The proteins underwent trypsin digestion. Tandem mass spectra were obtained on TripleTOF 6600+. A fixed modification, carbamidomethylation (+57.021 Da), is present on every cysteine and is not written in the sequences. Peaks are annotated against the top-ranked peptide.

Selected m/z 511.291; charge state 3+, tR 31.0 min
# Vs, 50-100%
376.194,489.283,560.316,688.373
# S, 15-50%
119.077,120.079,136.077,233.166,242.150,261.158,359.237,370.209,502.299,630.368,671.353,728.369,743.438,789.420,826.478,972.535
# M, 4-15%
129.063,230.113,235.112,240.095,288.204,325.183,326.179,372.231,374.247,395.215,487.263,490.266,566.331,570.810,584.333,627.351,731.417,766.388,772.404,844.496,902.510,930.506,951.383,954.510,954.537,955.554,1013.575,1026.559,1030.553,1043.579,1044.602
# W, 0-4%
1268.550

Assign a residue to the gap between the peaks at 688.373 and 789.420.
The gap comes to 101.047. The residue that fits is threonine (T), residue mass 101.048.

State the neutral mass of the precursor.
Applying (m/z − 1.00728) × 3 yields 1530.851 Da.

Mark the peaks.
376.19 is y3 | 489.28 is y4 | 560.32 is y5 | 688.37 is y6 | 789.42 is y7 | 395.22 is y7^2+ | 902.51 is y8 | 1030.55 is y9 | 261.16 is b2 | 374.25 is b3 | 502.30 is b4 | 630.37 is b5 | 743.44 is b6 | 844.50 is b7 | 972.54 is b8 | 1043.58 is b9 | 671.35 is y6-NH3 | 772.40 is y7-NH3 | 570.81 is y10-H2O^2+ | 627.35 is y11-H2O^2+ | 826.48 is b7-H2O | 954.54 is b8-H2O | 1026.56 is b9-NH3 | 233.17 is a2 | 230.11 is internal TQ | 242.15 is internal IQ | 370.21 is internal IQQ | 120.08 is immonium F

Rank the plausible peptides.
IFIQQLTQAISNR [almost certain, 99%]

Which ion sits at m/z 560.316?
The annotation at m/z 560.316 is y5, which stands for the last 5 residues (AISNR), charge 1+.

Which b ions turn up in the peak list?
b2, b3, b4, b5, b6, b7, b8 and b9.